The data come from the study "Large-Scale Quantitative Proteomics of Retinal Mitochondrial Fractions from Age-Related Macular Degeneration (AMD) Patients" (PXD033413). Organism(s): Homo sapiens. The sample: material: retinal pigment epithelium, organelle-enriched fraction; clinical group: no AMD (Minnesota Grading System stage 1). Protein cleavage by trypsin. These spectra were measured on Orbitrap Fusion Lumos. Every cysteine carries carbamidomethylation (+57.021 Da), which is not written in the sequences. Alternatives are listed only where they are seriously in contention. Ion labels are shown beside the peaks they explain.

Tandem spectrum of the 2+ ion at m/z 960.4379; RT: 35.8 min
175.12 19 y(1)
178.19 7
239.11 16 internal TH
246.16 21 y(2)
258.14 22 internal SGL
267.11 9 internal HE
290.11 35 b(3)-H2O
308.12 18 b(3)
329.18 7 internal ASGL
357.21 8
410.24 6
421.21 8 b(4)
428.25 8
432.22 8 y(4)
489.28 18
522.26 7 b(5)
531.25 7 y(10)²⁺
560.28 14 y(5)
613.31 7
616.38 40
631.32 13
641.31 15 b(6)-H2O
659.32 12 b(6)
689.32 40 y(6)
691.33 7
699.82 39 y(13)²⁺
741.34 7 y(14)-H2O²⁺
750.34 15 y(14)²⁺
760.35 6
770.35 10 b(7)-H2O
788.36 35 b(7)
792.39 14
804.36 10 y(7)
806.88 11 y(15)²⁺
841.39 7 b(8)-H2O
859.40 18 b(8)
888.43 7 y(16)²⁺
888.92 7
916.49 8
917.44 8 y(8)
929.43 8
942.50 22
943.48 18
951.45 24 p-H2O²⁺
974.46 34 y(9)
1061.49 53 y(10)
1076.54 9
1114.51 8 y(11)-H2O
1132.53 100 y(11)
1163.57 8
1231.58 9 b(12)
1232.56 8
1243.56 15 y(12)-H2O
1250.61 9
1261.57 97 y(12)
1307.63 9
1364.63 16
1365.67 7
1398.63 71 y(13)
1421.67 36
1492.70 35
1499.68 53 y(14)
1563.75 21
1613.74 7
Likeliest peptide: GSYLTHEASGLDEQGEAR - firm, 99%
Mods: none | Molecular formula: C79H122N24O32 | Error: -2.3 ppm | Neutral mass: 1918.861 Da | Residues the ladder does not order: G1-S2, G15-E16